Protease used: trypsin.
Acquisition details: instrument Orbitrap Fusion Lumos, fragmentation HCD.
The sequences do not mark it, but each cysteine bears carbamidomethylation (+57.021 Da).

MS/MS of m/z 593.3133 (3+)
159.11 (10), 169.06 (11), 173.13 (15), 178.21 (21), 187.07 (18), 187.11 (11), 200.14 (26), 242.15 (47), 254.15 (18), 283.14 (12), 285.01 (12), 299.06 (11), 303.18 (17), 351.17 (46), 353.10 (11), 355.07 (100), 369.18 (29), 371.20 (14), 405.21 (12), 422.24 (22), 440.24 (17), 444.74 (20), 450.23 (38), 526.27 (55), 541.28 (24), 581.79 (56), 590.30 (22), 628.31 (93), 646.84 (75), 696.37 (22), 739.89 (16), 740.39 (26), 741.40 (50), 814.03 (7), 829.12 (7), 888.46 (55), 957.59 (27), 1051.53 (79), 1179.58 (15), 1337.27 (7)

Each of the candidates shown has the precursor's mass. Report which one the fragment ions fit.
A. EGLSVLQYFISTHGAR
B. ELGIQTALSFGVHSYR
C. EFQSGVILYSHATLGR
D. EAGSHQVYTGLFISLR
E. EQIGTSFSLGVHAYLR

A, peptide EGLSVLQYFISTHGAR. Tally of matched b and y ions: 15 for A, 1 for B, 2 for C, 0 for D and 0 for E.

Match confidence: 99%
Matched peaks:
ion	m/z
y3	303.18
y5	541.28
y6	628.31
y7	741.40
y7(2+)	371.20
y8	888.46
y8(2+)	444.74
y9	1051.53
y9(2+)	526.27
y10	1179.58
y10(2+)	590.30
y11(2+)	646.84
y12(2+)	696.37
y13(2+)	739.89
b2	187.07
y10-NH3(2+)	581.79
b2-H2O	169.06
b4-H2O	369.18
SV-CO internal	159.11
SV internal	187.11
LQ internal	242.15
LQY internal	405.21
y13(2+)+i	740.39